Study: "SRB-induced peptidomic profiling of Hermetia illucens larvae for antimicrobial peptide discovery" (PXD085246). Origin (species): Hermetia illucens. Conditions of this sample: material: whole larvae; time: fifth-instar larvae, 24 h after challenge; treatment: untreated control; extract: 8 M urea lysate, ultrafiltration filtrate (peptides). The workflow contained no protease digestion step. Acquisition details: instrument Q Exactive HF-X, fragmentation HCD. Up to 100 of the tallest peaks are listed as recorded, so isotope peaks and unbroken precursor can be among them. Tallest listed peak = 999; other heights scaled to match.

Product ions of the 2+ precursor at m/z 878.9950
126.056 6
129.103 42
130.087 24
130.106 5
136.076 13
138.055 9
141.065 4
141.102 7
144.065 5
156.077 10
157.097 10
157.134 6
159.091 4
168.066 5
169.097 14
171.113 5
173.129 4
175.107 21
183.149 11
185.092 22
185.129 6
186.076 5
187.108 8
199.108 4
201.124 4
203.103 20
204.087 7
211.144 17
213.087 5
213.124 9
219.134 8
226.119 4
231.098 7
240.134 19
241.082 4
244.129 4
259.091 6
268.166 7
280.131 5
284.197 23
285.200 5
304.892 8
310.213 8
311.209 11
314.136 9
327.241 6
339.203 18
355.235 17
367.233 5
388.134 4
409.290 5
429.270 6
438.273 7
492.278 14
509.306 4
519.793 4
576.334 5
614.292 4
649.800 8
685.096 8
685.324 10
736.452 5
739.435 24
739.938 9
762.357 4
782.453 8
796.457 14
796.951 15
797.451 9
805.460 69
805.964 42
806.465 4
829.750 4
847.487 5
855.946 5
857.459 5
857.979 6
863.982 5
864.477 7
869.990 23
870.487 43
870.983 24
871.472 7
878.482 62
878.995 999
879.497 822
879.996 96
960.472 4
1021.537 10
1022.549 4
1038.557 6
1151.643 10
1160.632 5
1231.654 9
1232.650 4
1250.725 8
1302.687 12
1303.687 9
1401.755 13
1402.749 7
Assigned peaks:
mz,ion
280.131,y2 +NF
847.487,y7
1021.537,y9 +SS
169.097,b2 +AP
240.134,b3 +A
339.203,b4 +V
438.273,b5 +V
509.306,b6 +A
736.452,b8 +AR
1038.557,b11 +SSQ
519.793,b11²⁺
1151.643,b12 +I
576.334,b12²⁺
1250.725,b13 +V
739.435,b15²⁺ +AR
796.457,b16²⁺ +N
1160.632,y10-NH3
1231.654,y11-NH3
1302.687,y12-NH3
1401.755,y13-NH3
805.460,b9-H2O
141.102,a2
311.209,a4
869.990,prec-H2O²⁺
870.487,prec-NH3²⁺
878.995,prec²⁺
268.166,int(PAV)
284.197,int(IVA)
367.233,int(PAVV)
285.200,int(IVA) M+1
739.938,b15²⁺ M+1
806.465,b9-H2O M+1
870.983,prec-NH3²⁺ M+1
879.497,prec²⁺ M+1
879.996,prec²⁺ M+2
1022.549,y9 M+1
1232.650,y11-NH3 M+1
1303.687,y12-NH3 M+1
1402.749,y13-NH3 M+1
Match: APAVVAARSSQIVARNF (confident, 99%)
Molecular formula: C77H129N25O22
Calculated mass: 1755.9744 Da
Error: +0.6 ppm
Protein: Uncharacterized protein (HERILL_LOCUS5713, A0A7R8UKV4)
Protein positions: 103-119
Taxon: Hermetia illucens
Precursor neutral mass: 1755.975 Da